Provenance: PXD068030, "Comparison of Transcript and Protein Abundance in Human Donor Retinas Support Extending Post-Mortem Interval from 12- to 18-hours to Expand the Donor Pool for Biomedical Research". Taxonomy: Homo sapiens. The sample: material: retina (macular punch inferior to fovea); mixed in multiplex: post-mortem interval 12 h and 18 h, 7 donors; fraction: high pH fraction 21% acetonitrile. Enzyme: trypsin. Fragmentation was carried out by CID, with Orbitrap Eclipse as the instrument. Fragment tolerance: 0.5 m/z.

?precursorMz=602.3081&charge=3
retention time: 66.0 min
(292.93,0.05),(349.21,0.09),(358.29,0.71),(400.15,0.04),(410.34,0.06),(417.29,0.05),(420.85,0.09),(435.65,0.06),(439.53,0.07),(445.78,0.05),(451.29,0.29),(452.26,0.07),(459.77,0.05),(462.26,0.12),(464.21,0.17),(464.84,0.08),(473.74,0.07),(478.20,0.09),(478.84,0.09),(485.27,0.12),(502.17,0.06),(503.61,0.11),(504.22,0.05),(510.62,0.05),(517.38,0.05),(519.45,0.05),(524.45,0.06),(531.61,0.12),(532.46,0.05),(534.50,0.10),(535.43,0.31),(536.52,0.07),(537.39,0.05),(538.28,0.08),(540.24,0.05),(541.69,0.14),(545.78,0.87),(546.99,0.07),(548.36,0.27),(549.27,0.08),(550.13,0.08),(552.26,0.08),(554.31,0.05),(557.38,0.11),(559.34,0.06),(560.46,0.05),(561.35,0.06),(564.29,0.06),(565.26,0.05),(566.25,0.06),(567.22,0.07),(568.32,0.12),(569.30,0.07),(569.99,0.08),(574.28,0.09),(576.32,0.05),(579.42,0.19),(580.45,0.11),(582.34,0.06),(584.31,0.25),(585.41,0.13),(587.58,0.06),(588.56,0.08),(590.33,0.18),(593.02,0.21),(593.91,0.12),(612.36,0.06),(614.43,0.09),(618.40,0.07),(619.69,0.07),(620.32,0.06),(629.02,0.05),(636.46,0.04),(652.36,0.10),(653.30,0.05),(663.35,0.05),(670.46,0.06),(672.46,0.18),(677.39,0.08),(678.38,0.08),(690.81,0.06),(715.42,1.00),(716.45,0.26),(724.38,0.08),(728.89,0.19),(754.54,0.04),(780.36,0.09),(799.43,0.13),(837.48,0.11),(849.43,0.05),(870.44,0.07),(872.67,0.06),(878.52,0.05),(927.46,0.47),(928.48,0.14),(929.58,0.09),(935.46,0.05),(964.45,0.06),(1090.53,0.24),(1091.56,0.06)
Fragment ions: y3 +SSR (349.21), y4 +L (462.26), y5 +V (561.35), y6 +G (618.40), y7 +P (715.42), y7²⁺ (358.29), y8 +Y (878.52), y9 +G (935.46), y11²⁺ +EA (568.32), b2 +(+304.21)-C(+47.98)T (557.38), b3 +I (670.46), b4 +E (799.43), b5 +A (870.44), b6 +G (927.46), b7 +Y (1090.53), b7²⁺ (545.78), b10²⁺ +PGV (672.46), b11²⁺ +L (728.89), b3-H2O (652.36), b3-H2O 13C (653.30), y7 13C (716.45), b6 13C (928.48), b7 13C (1091.56)
Possible sequences:
- (+304.21)-C(+47.98)TIEAGYPGVLSSR (85%)
Chemical formula: C70[13C]7H126N18[15N]2O27S | Intensity explained: 43% | Source protein: Retinaldehyde-binding protein 1 (RLBP1, P12271) | Location: 138-151 | Species: Homo sapiens